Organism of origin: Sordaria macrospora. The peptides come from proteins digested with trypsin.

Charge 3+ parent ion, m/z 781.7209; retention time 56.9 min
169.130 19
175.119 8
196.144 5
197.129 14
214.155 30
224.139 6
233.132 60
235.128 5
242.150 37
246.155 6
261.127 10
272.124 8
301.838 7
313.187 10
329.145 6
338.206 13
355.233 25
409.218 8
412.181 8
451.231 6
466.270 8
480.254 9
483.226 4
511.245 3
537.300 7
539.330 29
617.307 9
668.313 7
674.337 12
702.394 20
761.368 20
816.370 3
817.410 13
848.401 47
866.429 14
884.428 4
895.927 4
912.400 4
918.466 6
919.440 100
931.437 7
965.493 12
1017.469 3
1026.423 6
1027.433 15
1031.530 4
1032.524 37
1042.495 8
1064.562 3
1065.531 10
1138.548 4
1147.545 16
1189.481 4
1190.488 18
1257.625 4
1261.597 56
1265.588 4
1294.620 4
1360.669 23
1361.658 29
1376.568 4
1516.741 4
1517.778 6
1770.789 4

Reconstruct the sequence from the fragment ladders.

A precursor at m/z 781.7209 with charge 3+ means a neutral mass of 2342.141 Da.

The y-ion series, read from the C-terminus, with a start of 19.018 (water plus a proton):
y1 175.119: +156.101 = R
y2 246.155: +71.036 = A
y3 409.218: +163.063 = Y
y4 480.254: +71.036 = A
y5 617.307: +137.053 = H
y6 674.337: +57.030 = G
y7 761.368: +87.031 = S
y8 848.401: +87.033 = S
y9 919.440: +71.039 = A
y10 1032.524: +113.084 = L/I
y11 1147.545: +115.021 = D
y12 1261.597: +114.052 = N
y13 1360.669: +99.072 = V
y15 1516.741: +156.072 = a gap that may be G + V (this step gives no order)
The gap from the last y ion to the whole peptide (MH+) is 826.41, which corresponds to residues not identified by this step

b ions: N-terminus first, starting mass one proton (1.007):
b2 242.150: +241.143 = a gap that may be L/I + Q (this step gives no order)
b3 355.233: +113.083 = L/I

Across the two ladders, b 355.233 to the complement of y 1516.741: 472.18 = residues not identified by this step

These singly charged ions give only part of the sequence: (241.143 Da)L(472.18 Da)(156.072 Da)VNDLASSGHAYAR. Read L as L or I.

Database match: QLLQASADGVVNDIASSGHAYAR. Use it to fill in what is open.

QL accounts for the 241.143 gap (calc. 241.143).
QASAD accounts for the 472.18 gap (calc. 472.192).
GV accounts for the 156.072 gap (calc. 156.090).
Its calculated mass is 2342.161 Da, and the precursor gives 2342.141.

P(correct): 0.90
Ion assignments:
mz,ion
175.119,y1
246.155,y2
409.218,y3
480.254,y4
617.307,y5
674.337,y6
761.368,y7
848.401,y8
919.440,y9
1032.524,y10
1147.545,y11
1261.597,y12
1360.669,y13
1516.741,y15
242.150,b2
355.233,b3
1042.495,y21-H2O^2
224.139,b2-H2O
338.206,b3-NH3
466.270,b4-NH3
537.300,b5-NH3
866.429,b9-H2O
965.493,b10-H2O
1064.562,b11-H2O
1294.620,b13-NH3
214.155,a2
272.124,int(DGV)
313.187,int(LQA)
329.145,int(VND)